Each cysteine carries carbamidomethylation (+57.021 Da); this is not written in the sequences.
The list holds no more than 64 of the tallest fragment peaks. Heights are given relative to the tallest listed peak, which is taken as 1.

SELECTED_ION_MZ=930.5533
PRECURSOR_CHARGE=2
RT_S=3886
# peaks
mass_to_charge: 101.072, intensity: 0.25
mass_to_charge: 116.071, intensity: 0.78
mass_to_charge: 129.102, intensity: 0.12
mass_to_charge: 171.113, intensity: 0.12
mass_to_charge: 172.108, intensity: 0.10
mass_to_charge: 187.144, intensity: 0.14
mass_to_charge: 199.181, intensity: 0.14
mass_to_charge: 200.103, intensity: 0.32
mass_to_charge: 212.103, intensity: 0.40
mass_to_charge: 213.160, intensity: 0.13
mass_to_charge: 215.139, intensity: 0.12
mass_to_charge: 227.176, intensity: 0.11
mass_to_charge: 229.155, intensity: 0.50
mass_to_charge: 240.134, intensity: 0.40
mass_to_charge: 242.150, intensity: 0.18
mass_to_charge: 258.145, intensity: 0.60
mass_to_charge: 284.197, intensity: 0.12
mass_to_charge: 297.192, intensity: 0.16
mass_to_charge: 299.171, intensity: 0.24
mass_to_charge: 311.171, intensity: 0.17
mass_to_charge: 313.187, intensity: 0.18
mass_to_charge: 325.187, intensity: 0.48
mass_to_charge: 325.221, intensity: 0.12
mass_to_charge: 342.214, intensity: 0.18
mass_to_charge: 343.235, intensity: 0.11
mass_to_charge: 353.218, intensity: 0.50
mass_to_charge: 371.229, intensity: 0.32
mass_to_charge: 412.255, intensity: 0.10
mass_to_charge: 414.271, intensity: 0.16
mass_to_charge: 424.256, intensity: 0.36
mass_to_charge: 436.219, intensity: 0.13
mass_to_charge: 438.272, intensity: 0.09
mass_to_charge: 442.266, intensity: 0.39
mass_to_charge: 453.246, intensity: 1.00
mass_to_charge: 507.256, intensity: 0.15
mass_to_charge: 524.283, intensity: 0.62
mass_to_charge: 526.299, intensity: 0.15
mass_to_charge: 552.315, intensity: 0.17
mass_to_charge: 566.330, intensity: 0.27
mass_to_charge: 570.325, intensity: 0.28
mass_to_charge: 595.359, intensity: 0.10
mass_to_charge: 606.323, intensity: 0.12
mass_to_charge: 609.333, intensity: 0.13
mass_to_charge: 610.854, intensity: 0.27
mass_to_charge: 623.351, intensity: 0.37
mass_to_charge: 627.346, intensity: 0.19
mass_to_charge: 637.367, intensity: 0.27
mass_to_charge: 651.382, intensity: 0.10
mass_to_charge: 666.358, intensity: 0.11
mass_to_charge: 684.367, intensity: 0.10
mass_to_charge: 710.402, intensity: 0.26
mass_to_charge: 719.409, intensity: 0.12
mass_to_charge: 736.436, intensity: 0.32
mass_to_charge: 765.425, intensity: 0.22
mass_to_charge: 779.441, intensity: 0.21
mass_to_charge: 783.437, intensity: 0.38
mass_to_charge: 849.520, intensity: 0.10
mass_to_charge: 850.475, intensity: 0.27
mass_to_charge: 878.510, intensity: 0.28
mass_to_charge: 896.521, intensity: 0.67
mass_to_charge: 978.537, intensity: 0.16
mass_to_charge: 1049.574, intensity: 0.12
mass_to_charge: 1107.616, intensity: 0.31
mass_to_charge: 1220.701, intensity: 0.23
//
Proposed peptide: GVTIAQGGVLPNIQAVLLP
Confidence: 0.99
Other possibilities: none
Chemical formula: C85H146N22O24; Calculated mass: 1859.0880 Da; Error: +2.2 ppm; Intensity explained: 77%; Bonds covered: 12 of 18; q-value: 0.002; Cleavage: one end was not made by the enzyme
Explained peaks: 101.072 [imm(Q)]; 116.071 [y1]; 129.102 [a2]; 171.113 [int(AV)]; 172.108 [int(AQ-CO)]; 187.144 [int(TI-CO)]; 199.181 [int(LL-CO)]; 200.103 [int(AQ)]; 212.103 [int(PN)]; 213.160 [int(VL)]; 215.139 [int(TI)]; 227.176 [int(LL)]; 229.155 [y2]; 240.134 [b3-H2O]; 242.150 [int(IQ)]; 258.145 [b3]; 284.197 [int(AVL)]; 299.171 [int(QAV)]; 313.187 [int(IAQ)]; 325.187 [int(LPN)]; 343.235 [a4]; 353.218 [b4-H2O]; 371.229 [b4]; 412.255 [int(IQAV)]; 414.271 [a5]; 424.256 [b5-H2O]; 438.272 [int(LPNI)]; 442.266 [b5]; 453.246 [int(PNIQ)]; 524.283 [int(PNIQA)]; 552.315 [b6-H2O]; 570.325 [b6]; 609.333 [b7-H2O]; 623.351 [int(PNIQAV)]; 627.346 [b7]; 666.358 [b8-H2O]; 684.367 [b8]; 765.425 [b9-H2O]; 783.437 [b9]; 878.510 [b10-H2O]; 896.521 [b10]; 1107.616 [b12]; 1220.701 [b13]

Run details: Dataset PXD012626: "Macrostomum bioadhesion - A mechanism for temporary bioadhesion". The sample derives from Macrostomum lignano. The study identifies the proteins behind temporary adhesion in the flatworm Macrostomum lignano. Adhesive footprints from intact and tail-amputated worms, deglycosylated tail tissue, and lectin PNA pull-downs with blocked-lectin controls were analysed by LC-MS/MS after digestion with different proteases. Sample details: strain: DV1; material: tail tissue; extract: deglycosylated. Proteins were cut into peptides with Lys-N. MS/MS on Q Exactive, fragmentation by HCD.